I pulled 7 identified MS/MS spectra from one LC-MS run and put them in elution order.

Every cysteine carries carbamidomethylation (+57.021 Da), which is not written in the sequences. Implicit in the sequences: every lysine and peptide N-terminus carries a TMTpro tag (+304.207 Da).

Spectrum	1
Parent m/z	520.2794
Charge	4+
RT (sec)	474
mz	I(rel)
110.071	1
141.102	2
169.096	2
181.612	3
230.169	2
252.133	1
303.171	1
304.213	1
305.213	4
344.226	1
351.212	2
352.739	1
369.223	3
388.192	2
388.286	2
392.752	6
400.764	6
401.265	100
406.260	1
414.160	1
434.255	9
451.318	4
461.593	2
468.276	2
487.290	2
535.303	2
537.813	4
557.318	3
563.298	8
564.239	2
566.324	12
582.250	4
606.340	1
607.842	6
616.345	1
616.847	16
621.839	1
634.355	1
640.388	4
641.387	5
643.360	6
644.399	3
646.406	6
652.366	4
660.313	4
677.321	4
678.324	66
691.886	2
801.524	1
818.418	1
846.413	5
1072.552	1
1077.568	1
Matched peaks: 451.318 -> y1 +K, 304.213 -> y2^2+ +R, 352.739 -> y3^2+ +P, 801.524 -> y4 +P, 401.265 -> y4^2+, 487.290 -> y6^2+ +GD, 537.813 -> y7^2+ +T, 566.324 -> y8^2+ +G, 616.847 -> y9^2+ +T, 652.366 -> y10^2+ +A, 434.255 -> b1 +E, 563.298 -> b2 +E, 678.324 -> b3 +D, 846.413 -> b5 +PA, 344.226 -> y3-NH3^2+, 392.752 -> y4-NH3^2+, 557.318 -> y8-H2O^2+, 607.842 -> y9-H2O^2+, 643.360 -> y10-H2O^2+, 691.886 -> y11-H2O^2+, 660.313 -> b3-H2O, 406.260 -> a1, 535.303 -> a2, 818.418 -> a5, 141.102 -> internal PA-CO, 169.096 -> internal PA, 351.212 -> internal PPR, 305.213 -> intact tag
Call: EEDPATGTGDPPRK
Match confidence: 99%
Lower-ranked matches: nothing close
Error: -2.5 ppm

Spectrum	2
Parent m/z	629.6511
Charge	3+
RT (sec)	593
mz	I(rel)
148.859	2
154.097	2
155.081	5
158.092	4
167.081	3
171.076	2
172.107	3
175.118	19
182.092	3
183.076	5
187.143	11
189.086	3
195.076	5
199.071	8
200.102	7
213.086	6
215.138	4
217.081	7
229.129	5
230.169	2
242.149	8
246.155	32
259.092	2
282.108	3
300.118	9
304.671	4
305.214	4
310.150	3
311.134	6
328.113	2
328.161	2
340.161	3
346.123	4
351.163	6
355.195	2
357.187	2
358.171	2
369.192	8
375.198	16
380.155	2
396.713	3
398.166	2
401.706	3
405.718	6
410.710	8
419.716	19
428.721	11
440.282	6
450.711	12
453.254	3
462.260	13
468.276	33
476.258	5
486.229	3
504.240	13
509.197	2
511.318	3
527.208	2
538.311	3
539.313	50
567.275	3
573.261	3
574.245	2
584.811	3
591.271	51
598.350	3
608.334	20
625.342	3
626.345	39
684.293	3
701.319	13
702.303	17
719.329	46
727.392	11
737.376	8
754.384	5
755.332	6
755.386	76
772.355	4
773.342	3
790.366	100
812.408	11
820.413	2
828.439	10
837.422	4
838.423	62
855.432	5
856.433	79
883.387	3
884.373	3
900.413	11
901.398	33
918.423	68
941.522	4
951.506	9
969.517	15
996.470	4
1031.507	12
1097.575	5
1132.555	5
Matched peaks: 175.118 -> y1 +R, 246.155 -> y2 +A, 375.198 -> y3 +E, 504.240 -> y4 +E, 591.271 -> y5 +S, 719.329 -> y6 +Q, 790.366 -> y7 +A, 918.423 -> y8 +Q, 1031.507 -> y9 +L, 1132.555 -> y10 +T, 468.276 -> b1 +Y, 539.313 -> b2 +A, 626.345 -> b3 +S, 755.386 -> b4 +E, 856.433 -> b5 +T, 969.517 -> b6 +L, 1097.575 -> b7 +Q, 158.092 -> y1-NH3, 229.129 -> y2-NH3, 357.187 -> y3-H2O, 358.171 -> y3-NH3, 486.229 -> y4-H2O, 573.261 -> y5-H2O, 574.245 -> y5-NH3, 701.319 -> y6-H2O, 702.303 -> y6-NH3, 351.163 -> y6-H2O^2+, 772.355 -> y7-H2O, 773.342 -> y7-NH3, 900.413 -> y8-H2O, 901.398 -> y8-NH3, 450.711 -> y8-H2O^2+, 608.334 -> b3-H2O, 737.376 -> b4-H2O, 838.423 -> b5-H2O, 951.506 -> b6-H2O, 440.282 -> a1, 511.318 -> a2, 598.350 -> a3, 727.392 -> a4, 828.439 -> a5, 941.522 -> a6, 172.107 -> internal QA-CO, 187.143 -> internal TL-CO, 189.086 -> internal SE-CO, 199.071 -> internal SE-H2O, 200.102 -> internal QA, 215.138 -> internal TL, 217.081 -> internal SE, 242.149 -> internal LQ, 259.092 -> internal EE, 328.113 -> internal SEE-H2O, 328.161 -> internal QAQ, 346.123 -> internal SEE, 305.214 -> intact tag
Call: YASETLQAQSEEAR
Match confidence: 99%
Lower-ranked matches: nothing close
Error: -1.5 ppm

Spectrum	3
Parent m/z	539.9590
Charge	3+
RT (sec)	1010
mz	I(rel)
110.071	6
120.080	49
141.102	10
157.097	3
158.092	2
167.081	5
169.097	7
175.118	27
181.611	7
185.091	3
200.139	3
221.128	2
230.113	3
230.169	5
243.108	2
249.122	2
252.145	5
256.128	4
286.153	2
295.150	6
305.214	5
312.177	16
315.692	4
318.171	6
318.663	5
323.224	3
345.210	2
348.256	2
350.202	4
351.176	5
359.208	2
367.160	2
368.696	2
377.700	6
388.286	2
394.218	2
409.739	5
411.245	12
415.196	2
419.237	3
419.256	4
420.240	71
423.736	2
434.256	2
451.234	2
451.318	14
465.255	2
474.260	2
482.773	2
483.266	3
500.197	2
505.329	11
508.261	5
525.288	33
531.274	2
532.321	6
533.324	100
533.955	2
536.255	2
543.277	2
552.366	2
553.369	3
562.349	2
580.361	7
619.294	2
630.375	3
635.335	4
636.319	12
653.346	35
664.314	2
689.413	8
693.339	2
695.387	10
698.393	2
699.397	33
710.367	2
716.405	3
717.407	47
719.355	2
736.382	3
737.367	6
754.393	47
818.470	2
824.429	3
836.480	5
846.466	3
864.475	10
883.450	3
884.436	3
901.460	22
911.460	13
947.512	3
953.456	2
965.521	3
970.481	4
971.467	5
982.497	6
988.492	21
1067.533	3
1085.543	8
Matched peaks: 175.118 -> y1 +R, 312.177 -> y2 +H, 411.245 -> y3 +V, 525.288 -> y4 +N, 653.346 -> y5 +Q, 754.393 -> y6 +T, 377.700 -> y6^2+, 901.460 -> y7 +F, 451.234 -> y7^2+, 988.492 -> y8 +S, 1085.543 -> y9 +P, 543.277 -> y9^2+, 420.240 -> b1 +D, 533.324 -> b2 +L, 630.375 -> b3 +P, 717.407 -> b4 +S, 864.475 -> b5 +F, 965.521 -> b6 +T, 158.092 -> y1-NH3, 295.150 -> y2-NH3, 394.218 -> y3-NH3, 508.261 -> y4-NH3, 636.319 -> y5-NH3, 318.663 -> y5-NH3^2+, 736.382 -> y6-H2O, 737.367 -> y6-NH3, 368.696 -> y6-H2O^2+, 883.450 -> y7-H2O, 884.436 -> y7-NH3, 970.481 -> y8-H2O, 971.467 -> y8-NH3, 1067.533 -> y9-H2O, 699.397 -> b4-H2O, 846.466 -> b5-H2O, 947.512 -> b6-H2O, 505.329 -> a2, 689.413 -> a4, 836.480 -> a5, 533.955 -> precursor-H2O^3+, 157.097 -> internal PS-CO, 167.081 -> internal PS-H2O, 185.091 -> internal PS, 221.128 -> internal FT-CO, 230.113 -> internal TQ, 243.108 -> internal QN, 249.122 -> internal FT, 351.176 -> internal NVH, 110.071 -> imm(H), 120.080 -> imm(F), 305.214 -> intact tag
Call: DLPSFTQNVHR
Match confidence: 99%
Lower-ranked matches: nothing close
Error: -2.7 ppm

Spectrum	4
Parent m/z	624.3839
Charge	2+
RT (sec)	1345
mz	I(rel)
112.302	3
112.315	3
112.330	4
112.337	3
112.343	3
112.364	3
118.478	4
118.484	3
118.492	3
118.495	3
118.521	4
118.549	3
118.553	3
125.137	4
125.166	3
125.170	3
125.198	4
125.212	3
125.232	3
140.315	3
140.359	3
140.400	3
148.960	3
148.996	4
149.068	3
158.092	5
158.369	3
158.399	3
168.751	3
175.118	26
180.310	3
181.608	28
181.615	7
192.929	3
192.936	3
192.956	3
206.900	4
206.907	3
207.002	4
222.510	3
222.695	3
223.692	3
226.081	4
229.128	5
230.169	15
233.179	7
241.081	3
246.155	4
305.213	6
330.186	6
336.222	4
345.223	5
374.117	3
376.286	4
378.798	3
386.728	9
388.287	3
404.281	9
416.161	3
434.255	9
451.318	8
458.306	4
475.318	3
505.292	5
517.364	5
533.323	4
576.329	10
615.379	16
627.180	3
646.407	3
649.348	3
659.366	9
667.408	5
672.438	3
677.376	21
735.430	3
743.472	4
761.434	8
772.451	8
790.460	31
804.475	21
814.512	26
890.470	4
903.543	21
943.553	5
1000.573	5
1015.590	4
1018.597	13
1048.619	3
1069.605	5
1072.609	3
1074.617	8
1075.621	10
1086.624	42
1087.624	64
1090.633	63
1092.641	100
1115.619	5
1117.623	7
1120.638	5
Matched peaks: 175.118 -> y1 +R, 246.155 -> y2 +A, 345.223 -> y3 +V, 458.306 -> y4 +L, 672.438 -> y6 +TL, 743.472 -> y7 +A, 814.512 -> y8 +A, 434.255 -> b1 +E, 505.292 -> b2 +A, 576.329 -> b3 +A, 677.376 -> b4 +T, 790.460 -> b5 +L, 903.543 -> b6 +L, 158.092 -> y1-NH3, 229.128 -> y2-NH3, 659.366 -> b4-H2O, 772.451 -> b5-H2O, 615.379 -> precursor-H2O^2+, 305.213 -> intact tag
Call: EAATLLVAR
Match confidence: 99%
Lower-ranked matches: nothing close
Error: -3.0 ppm

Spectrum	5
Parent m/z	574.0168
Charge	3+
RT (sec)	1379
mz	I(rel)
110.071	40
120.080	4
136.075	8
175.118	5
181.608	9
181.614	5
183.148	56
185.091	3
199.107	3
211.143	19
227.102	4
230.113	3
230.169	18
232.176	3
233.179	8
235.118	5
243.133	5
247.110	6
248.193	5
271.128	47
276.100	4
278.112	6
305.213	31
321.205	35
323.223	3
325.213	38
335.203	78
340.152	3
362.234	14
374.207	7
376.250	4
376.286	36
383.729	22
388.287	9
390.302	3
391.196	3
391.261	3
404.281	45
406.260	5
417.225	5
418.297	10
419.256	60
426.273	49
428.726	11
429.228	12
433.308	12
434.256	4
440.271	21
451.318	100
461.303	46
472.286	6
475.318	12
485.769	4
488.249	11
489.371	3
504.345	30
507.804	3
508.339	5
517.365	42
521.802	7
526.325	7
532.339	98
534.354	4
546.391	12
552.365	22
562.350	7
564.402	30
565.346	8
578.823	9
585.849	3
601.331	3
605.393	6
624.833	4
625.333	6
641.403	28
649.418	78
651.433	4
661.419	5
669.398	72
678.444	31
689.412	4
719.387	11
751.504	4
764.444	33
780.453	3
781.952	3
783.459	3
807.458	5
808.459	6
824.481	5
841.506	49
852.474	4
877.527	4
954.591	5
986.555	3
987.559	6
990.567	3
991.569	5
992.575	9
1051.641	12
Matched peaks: 451.318 -> y1 +K, 564.402 -> y2 +I, 678.444 -> y3 +N, 841.506 -> y4 +Y, 954.591 -> y5 +I, 1051.641 -> y6 +P, 526.325 -> y6^2+, 419.256 -> b1 +N, 532.339 -> b2 +I, 669.398 -> b3 +H, 335.203 -> b3^2+, 383.729 -> b4^2+ +P, 440.271 -> b5^2+ +I, 521.802 -> b6^2+ +Y, 578.823 -> b7^2+ +N, 433.308 -> y1-H2O, 546.391 -> y2-H2O, 661.419 -> y3-NH3, 824.481 -> y4-NH3, 391.261 -> a1, 504.345 -> a2, 641.403 -> a3, 183.148 -> internal PI-CO, 211.143 -> internal PI, 235.118 -> internal HP, 278.112 -> internal YN, 374.207 -> internal PIY, 391.196 -> internal IYN, 488.249 -> internal PIYN, 601.331 -> internal PIYNI, 110.071 -> imm(H), 136.075 -> imm(Y), 305.213 -> intact tag
Call: NIHPIYNIK
Match confidence: 99%
Lower-ranked matches: nothing close
Error: -2.5 ppm

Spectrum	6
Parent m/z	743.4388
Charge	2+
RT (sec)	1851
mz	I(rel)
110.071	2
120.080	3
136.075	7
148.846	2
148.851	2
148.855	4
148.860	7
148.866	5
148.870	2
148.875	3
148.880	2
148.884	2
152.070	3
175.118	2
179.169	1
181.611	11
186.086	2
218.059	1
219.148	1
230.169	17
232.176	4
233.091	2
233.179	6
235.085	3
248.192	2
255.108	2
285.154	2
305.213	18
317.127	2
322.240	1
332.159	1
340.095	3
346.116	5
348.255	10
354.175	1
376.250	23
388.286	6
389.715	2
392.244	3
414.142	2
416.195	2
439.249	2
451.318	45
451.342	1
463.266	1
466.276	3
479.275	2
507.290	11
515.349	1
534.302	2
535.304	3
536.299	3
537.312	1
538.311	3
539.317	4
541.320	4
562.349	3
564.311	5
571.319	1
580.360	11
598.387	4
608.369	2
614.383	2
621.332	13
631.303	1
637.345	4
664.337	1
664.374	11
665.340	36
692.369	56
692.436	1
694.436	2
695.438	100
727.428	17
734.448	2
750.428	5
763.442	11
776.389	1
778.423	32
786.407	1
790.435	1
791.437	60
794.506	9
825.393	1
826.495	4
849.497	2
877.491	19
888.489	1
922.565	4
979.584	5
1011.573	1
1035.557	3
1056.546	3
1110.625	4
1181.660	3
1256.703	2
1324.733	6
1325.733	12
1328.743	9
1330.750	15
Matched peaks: 451.318 -> y1 +K, 598.387 -> y2 +F, 695.438 -> y3 +P, 794.506 -> y4 +V, 922.565 -> y6 +GA, 979.584 -> y7 +G, 1110.625 -> y8 +M, 376.250 -> b1 +A, 507.290 -> b2 +M, 564.311 -> b3 +G, 621.332 -> b4 +G, 692.369 -> b5 +A, 791.437 -> b6 +V, 888.489 -> b7 +P, 1035.557 -> b8 +F, 348.255 -> a1, 664.374 -> a5, 763.442 -> a6, 186.086 -> internal GGA, 285.154 -> internal GGAV, 317.127 -> internal MGGA, 120.080 -> imm(F), 305.213 -> intact tag
Call: AMGGAVPFK
Match confidence: 99%
Lower-ranked matches: nothing close
Error: -2.7 ppm

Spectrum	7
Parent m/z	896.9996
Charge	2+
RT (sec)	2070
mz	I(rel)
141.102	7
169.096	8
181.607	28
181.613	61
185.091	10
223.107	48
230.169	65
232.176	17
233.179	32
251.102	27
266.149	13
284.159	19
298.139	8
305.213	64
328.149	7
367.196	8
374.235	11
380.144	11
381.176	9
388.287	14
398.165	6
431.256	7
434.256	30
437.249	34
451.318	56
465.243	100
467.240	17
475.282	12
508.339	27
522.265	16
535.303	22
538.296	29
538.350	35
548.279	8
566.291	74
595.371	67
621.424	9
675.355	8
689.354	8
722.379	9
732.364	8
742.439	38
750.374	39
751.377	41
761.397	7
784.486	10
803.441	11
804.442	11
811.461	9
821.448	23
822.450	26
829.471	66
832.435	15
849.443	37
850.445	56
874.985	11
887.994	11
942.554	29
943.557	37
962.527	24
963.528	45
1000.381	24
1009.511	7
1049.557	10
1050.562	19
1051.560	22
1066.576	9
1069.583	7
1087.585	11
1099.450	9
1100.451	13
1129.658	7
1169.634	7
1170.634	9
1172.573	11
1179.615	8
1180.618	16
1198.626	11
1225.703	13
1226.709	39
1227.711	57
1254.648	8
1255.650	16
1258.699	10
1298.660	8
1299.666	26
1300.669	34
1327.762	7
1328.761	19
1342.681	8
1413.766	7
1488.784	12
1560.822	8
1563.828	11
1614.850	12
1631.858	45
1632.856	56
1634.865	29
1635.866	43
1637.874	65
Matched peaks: 451.318 -> y1 +K, 508.339 -> y2 +G, 621.424 -> y3 +I, 784.486 -> y4 +Y, 1258.699 -> y8, 434.256 -> b1 +E, 535.303 -> b2 +T, 761.397 -> b4 +PE, 1009.511 -> b6 +TF, 1172.573 -> b7 +Y, 1342.681 -> b9 +IG, 887.994 -> precursor-H2O^2+, 305.213 -> intact tag
Call: ETPETFYIGK
Match confidence: 90%
Lower-ranked matches: nothing close
Error: -3.2 ppm

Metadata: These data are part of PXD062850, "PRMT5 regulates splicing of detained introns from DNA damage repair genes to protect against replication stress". Taxonomy: Homo sapiens. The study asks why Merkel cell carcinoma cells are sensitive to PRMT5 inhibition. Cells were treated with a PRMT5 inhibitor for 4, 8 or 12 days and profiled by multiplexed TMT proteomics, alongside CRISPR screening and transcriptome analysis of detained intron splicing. Urea lysis, reduction and alkylation, chloroform-methanol precipitation, LysC/trypsin digestion, TMT labelling, basic pH reversed-phase fractionation (96 concatenated to 24, 12 analysed), LC-MS/MS on Orbitrap Eclipse. Conditions of this sample: material: Merkel cell carcinoma cells. Proteolysis: trypsin. Fragmentation was carried out by HCD, with Orbitrap Eclipse as the instrument.